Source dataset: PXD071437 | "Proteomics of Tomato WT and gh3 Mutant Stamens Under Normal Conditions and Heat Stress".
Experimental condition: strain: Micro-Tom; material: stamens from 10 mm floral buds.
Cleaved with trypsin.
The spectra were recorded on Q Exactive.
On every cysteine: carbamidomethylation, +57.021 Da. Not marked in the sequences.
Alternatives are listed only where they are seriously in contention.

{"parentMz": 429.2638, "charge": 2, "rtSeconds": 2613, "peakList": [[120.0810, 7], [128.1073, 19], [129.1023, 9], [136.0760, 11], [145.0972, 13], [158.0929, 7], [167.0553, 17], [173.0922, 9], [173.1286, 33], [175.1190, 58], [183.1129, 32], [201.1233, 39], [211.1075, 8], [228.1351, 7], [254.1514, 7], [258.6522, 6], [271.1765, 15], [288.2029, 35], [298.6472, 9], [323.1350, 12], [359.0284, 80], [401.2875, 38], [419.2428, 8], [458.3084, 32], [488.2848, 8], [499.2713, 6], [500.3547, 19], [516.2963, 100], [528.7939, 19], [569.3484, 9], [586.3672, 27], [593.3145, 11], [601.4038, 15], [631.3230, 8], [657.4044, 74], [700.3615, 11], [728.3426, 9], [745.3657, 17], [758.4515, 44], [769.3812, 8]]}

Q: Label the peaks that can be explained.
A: 175.1190 y1, 288.2029 y2, 401.2875 y3, 458.3084 y4, 586.3672 y5, 657.4044 y6, 758.4515 y7, 201.1233 b2, 158.0929 y1-NH3, 271.1765 y2-NH3, 183.1129 b2-H2O, 254.1514 b3-H2O, 173.1286 a2, 145.0972 int(TA-CO), 173.0922 int(TA)

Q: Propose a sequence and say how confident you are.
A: VTAQGLIR
Reliability: 99%
Close rivals: none found
Probably mixed in: LNDPMIR, 2+, precursor 429.73. Ions: 228.1351 b2, 419.2428 y3, 516.2963 y4, 631.3230 y5, 745.3657 y6